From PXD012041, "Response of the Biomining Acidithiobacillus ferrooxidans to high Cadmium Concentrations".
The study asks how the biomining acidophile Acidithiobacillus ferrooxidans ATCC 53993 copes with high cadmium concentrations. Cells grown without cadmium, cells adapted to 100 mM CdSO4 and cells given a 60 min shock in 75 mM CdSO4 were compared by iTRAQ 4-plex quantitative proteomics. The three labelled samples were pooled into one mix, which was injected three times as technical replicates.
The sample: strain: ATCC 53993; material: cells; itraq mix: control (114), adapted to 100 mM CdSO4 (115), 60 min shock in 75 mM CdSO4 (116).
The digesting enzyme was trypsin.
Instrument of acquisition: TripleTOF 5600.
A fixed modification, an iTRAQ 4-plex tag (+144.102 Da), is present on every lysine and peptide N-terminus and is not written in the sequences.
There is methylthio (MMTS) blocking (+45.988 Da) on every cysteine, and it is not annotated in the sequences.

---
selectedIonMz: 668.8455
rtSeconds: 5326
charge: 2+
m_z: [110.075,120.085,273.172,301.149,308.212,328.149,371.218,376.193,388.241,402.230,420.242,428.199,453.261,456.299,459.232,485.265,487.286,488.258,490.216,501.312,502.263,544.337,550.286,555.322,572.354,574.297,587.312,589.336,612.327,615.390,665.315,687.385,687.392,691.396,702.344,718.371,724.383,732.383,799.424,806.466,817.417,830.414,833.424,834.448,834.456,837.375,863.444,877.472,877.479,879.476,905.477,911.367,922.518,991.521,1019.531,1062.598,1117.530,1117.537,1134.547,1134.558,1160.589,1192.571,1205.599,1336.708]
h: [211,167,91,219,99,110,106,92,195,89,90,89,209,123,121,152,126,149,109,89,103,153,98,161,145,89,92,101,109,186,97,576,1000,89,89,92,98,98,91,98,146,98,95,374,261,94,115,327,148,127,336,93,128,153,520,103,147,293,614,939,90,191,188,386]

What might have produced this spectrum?
SRLADFANDAL
P(correct): 0.99
Other candidates: n/a

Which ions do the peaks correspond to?
b2-17	371.22
b2	388.24
b4	572.35
b5	687.39
a6	806.47
b6-17	817.42
b6	834.46
b8	1019.53
b9-17	1117.54
b9	1134.56
b10	1205.60